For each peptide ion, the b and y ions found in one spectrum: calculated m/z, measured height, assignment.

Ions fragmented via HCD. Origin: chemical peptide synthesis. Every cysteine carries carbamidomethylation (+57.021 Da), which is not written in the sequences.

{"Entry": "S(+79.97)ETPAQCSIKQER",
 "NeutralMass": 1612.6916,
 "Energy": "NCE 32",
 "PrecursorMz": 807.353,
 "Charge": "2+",
 "mass_to_charge": [175.119, 297.048, 304.162, 398.096, 432.220, 524.764, 560.315, 608.809, 659.333, 673.399, 723.854, 760.431, 920.462, 1048.520, 1119.557, 1216.610],
 "intensity": [6, 3, 3, 4, 7, 5, 11, 100, 19, 3, 3, 11, 24, 14, 10, 26],
 "assignment": ["y1+", "b2+", "y2+", "b3+", "y3+", "y8++", "y4+", "y10++", "y11++", "y5+", "y12++", "y6+", "y7+", "y8+", "y9+", "y10+"]}

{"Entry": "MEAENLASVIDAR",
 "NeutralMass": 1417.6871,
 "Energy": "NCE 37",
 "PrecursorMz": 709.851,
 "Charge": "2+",
 "mass_to_charge": [175.119, 246.156, 261.090, 332.127, 361.183, 461.170, 474.267, 573.336, 660.367, 731.405, 844.489, 958.532, 1087.574, 1158.611, 1287.654],
 "intensity": [22, 100, 52, 21, 12, 5, 8, 8, 42, 80, 23, 29, 14, 24, 4],
 "assignment": ["y1+", "y2+", "b2+", "b3+", "y3+", "b4+", "y4+", "y5+", "y6+", "y7+", "y8+", "y9+", "y10+", "y11+", "y12+"]}

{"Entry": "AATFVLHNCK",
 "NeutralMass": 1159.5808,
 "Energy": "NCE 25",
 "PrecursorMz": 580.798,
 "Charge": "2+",
 "mass_to_charge": [143.081, 147.113, 244.129, 307.143, 385.703, 391.198, 421.186, 459.237, 490.266, 509.761, 545.279, 558.245, 603.350, 671.329, 740.409, 770.398, 854.452, 917.466, 1014.483, 1018.514],
 "intensity": [12, 5, 21, 8, 4, 11, 26, 31, 14, 100, 24, 47, 7, 67, 12, 46, 5, 33, 6, 21],
 "assignment": ["b2+", "y1+", "b3+", "y2+", "y6++", "b4+", "y3+", "y7++", "b5+", "y8++", "y9++", "y4+", "b6+", "y5+", "b7+", "y6+", "b8+", "y7+", "b9+", "y8+"]}

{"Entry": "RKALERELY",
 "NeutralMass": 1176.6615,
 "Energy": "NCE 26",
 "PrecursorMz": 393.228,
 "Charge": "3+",
 "mass_to_charge": [182.081, 235.166, 285.203, 356.240, 377.738, 442.259, 498.801, 580.309, 709.352],
 "intensity": [50, 6, 3, 6, 9, 62, 100, 6, 9],
 "assignment": ["y1+", "b4++", "b2+", "b3+", "b6++", "b7++", "b8++", "y4+", "y5+"]}

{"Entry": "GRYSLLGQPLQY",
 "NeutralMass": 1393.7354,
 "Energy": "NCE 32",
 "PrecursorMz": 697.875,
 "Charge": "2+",
 "mass_to_charge": [182.081, 214.130, 310.140, 345.700, 374.211, 423.224, 438.240, 464.225, 486.767, 520.277, 543.309, 577.309, 607.338, 690.393, 747.415, 875.473, 972.526, 1085.610, 1213.669],
 "intensity": [6, 2, 17, 1, 2, 2, 5, 2, 9, 22, 3, 8, 1, 22, 11, 100, 1, 21, 3],
 "assignment": ["y1+", "b2+", "y2+", "b6++", "b7++", "y3+", "b8++", "b4+", "b9++", "y4+", "b10++", "b5+", "b11++", "b6+", "b7+", "b8+", "b9+", "b10+", "b11+"]}

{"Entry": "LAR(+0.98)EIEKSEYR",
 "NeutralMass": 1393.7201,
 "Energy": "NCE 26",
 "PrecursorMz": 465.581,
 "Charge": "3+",
 "mass_to_charge": [175.119, 185.128, 338.182, 341.680, 342.214, 406.201, 462.743, 467.225, 471.256, 527.264, 554.257, 605.807, 610.812, 641.325, 682.352, 811.394, 924.479, 1053.521],
 "intensity": [3, 30, 23, 8, 3, 4, 15, 5, 3, 68, 26, 59, 4, 100, 11, 11, 6, 11],
 "assignment": ["y1+", "b2+", "y2+", "y5++", "b3+", "y6++", "y7++", "y3+", "b4+", "y8++", "y4+", "y9++", "b10++", "y10++", "y5+", "y6+", "y7+", "y8+"]}

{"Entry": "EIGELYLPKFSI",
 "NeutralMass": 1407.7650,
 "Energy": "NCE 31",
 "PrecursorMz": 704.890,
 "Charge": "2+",
 "mass_to_charge": [132.102, 219.134, 243.134, 300.155, 366.202, 429.198, 494.297, 542.282, 591.350, 705.345, 818.429, 867.497, 980.582, 1109.624, 1166.646, 1190.646],
 "intensity": [4, 9, 14, 25, 3, 15, 7, 5, 100, 11, 4, 23, 14, 2, 20, 2],
 "assignment": ["y1+", "y2+", "b2+", "b3+", "y3+", "b4+", "y4+", "b5+", "y5+", "b6+", "b7+", "y7+", "y8+", "y9+", "y10+", "b10+"]}